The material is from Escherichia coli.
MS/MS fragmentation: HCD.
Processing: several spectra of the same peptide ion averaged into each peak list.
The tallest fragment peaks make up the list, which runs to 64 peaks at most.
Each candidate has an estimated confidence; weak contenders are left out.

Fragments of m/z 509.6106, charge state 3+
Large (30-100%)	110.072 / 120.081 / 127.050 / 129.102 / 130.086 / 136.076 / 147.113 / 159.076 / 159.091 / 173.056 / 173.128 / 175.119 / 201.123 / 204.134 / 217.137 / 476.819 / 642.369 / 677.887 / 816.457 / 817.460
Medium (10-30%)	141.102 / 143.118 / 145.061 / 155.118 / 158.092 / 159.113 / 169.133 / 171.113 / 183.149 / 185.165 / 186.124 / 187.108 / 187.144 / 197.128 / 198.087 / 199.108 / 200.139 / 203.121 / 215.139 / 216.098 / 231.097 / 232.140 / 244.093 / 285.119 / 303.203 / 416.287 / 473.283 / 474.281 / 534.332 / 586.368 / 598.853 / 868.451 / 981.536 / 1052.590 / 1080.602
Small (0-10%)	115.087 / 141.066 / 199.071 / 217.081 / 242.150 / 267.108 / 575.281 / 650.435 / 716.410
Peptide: GN[Deamidated]ASEDARPIVLVGK
Certainty: 99%
Modified residues: deamidation on N2; Molecular formula: C65H111N19O23; Intensity explained: 41%; From protein: Cytosol aminopeptidase (pepA, P68767); Protein positions: 256-270
Peaks accounted for: y(1) +K at 147.11, y(2) +G at 204.13, y(3) +V at 303.20, y(4) +L at 416.29, y(9)^2 at 476.82, y(10)^2 +D at 534.33, y(11)^2 +E at 598.85, y(12)^2 +S at 642.37, y(13)^2 +A at 677.89, b(2) +GN[Deamidated] at 173.06, b(3) +A at 244.09, y(1)-H2O at 129.10, y(1)-NH3 at 130.09, y(2)-H2O at 186.12, y(2)-NH3 at 187.11, a(2) at 145.06, a(3) at 216.10